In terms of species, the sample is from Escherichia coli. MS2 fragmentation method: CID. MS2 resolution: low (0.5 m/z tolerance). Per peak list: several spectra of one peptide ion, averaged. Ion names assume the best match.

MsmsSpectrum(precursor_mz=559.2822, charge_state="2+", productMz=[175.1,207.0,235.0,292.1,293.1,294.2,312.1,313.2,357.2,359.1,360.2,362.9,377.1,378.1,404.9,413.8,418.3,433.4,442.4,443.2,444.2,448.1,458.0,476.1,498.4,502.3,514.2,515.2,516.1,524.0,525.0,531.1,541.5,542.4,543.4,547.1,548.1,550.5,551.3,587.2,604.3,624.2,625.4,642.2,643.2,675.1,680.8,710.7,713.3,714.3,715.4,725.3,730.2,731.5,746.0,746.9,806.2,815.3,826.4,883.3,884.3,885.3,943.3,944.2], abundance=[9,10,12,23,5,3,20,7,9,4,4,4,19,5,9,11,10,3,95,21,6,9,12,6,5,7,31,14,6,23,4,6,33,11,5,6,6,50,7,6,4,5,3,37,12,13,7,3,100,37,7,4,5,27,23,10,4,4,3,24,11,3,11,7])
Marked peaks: y6 713.3; y8++ 442.4; p-H2O++ 550.5; y6 13C 714.3; y5 642.2; y4 514.2; y8 883.3; y9++ 524.0; b3 292.1; y2 312.1; a4 377.1; y4 13C 515.2; y5 13C 643.2; b2 235.0; y7++ 413.8; b9 943.3; y8 13C 884.3; a2 207.0; y1 175.1; y6++ 357.2; b9 13C 944.2; b5 476.1; b6-NH3 587.2; y5-H2O 624.2; b6 604.3; b8 806.2; y7 826.4
Suggested sequence: AYGIAQAMHR
ID confidence: 0.99
Monoisotopic mass: 1116.5498 Da | Matched intensity: 66% | Protein: Enoyl-[acyl-carrier-protein] reductase [NADH] FabI (fabI, P0AEK4) | Order not fixed by the main ion series: A7-M8